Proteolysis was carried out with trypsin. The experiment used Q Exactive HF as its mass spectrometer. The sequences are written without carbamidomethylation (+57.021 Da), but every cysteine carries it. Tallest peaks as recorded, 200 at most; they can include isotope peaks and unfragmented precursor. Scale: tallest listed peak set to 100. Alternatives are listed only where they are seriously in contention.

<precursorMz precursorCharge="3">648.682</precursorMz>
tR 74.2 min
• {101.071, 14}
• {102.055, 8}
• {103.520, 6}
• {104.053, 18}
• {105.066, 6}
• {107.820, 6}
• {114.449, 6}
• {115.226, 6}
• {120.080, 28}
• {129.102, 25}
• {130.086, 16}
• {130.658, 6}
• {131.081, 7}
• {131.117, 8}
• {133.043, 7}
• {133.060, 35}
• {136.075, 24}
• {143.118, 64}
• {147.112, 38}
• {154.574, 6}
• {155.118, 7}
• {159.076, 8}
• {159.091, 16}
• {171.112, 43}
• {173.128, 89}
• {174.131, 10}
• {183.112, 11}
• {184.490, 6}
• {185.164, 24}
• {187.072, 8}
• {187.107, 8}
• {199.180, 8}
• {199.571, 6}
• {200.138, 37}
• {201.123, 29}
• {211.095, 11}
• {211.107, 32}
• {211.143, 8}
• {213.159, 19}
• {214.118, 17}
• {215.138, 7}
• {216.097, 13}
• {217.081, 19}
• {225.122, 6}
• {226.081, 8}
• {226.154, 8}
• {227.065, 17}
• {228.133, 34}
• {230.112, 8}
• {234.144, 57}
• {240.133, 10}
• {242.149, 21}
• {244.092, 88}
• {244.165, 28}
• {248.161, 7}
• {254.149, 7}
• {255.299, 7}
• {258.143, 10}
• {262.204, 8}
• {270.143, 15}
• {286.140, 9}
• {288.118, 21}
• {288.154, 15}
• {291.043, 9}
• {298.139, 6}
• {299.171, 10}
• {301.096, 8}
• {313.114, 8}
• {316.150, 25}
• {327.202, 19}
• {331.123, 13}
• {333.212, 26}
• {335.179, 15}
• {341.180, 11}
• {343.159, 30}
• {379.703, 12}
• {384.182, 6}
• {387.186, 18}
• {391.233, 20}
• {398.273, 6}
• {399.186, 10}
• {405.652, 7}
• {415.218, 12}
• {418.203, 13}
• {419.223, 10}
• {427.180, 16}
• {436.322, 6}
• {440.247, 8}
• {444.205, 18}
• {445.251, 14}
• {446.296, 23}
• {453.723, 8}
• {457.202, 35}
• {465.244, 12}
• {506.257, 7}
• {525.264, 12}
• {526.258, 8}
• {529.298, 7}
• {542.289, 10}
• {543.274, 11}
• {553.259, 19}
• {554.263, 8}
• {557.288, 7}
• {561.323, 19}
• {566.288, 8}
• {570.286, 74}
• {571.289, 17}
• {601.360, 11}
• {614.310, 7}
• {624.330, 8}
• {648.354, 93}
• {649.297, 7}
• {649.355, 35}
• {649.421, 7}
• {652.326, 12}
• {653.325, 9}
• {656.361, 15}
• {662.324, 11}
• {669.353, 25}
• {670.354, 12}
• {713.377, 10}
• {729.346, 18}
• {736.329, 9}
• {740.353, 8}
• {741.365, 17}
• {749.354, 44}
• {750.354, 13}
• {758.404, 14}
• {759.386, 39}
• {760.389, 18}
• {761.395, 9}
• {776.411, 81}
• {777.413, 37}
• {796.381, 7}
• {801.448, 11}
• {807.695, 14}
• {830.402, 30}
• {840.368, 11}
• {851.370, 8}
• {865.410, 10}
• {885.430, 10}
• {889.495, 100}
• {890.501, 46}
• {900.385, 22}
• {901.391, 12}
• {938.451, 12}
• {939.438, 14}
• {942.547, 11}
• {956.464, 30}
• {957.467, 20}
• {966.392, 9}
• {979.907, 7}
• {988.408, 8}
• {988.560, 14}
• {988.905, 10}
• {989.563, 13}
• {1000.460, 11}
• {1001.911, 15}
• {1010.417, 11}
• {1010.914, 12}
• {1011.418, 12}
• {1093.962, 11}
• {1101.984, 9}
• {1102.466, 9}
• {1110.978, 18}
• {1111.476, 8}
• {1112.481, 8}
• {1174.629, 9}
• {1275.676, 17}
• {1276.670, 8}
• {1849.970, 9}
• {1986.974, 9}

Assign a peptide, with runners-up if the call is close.
DQVNIVTDAVLQSDLVSK
Certainty: very high

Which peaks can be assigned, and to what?
Q immonium 101.071, y1-H2O 129.102, y1-NH3 130.086, y1 147.112, y4-NH3(2+) 215.138, a2 216.097, b2-H2O 226.081, b2-NH3 227.065, y2 234.144, b2 244.092, int DAV 286.140, int TDA 288.118, int VTD-H2O 298.139, int QSD-H2O 313.114, int VTD 316.150, int VNI 327.202, int QSD 331.123, y3 333.212, b3 343.159, y7-H2O(2+) 379.703, int VTDA 387.186, int SDLV 415.218, int LQSD 444.205, y8(2+) 445.251, y4 446.296, b4 457.202, a5 542.289, b5-NH3 553.259, b5-NH3 M+1 554.263, y5 561.323, b5 570.286, b5 M+1 571.289, b6-NH3 652.326, b6-NH3 M+1 653.325, b6 669.353, b6 M+1 670.354, y7-H2O 758.404, y7-NH3 759.386, y7-NH3 M+1 760.389, y7-NH3 M+2 761.395, y7 776.411, y7 M+1 777.413, b8 885.430, y8 889.495, y8 M+1 890.501, b9-H2O 938.451, b9-NH3 939.438, b9 956.464, b9 M+1 957.467, y9 988.560, y9 M+1 989.563, y11 1174.629, y12 1275.676, y12 M+1 1276.670

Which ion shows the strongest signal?
The ion y8 gives the peak at m/z 889.495; it corresponds to the last 8 residues (LQSDLVSK), charge 1+.